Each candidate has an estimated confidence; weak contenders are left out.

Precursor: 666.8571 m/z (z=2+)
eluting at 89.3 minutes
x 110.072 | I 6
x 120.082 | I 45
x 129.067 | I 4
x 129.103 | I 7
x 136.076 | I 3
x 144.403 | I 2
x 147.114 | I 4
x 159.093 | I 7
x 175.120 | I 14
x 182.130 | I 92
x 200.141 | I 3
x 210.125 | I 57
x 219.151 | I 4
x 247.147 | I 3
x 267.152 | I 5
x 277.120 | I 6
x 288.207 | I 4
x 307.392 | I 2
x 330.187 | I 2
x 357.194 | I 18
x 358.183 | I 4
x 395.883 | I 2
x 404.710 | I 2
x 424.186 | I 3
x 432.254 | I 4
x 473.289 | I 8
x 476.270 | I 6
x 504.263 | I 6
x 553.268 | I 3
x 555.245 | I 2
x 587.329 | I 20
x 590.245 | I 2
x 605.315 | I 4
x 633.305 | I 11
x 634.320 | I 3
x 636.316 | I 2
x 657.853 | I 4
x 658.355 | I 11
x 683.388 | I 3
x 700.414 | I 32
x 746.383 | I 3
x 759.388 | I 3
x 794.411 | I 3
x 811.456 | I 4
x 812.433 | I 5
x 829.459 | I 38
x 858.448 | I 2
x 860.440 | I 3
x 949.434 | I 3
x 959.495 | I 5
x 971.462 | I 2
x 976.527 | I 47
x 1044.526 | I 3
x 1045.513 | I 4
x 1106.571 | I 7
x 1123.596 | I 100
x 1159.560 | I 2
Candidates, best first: not identified
Measured neutral mass: 1331.700 Da

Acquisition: Species of origin: Homo sapiens. Sample conditions: material: RNA pull-down eluate; treatment: bait: biotinylated antisense HILPS RNA (control). Proteins were digested with trypsin. Instrument and fragmentation method: Q Exactive, HCD.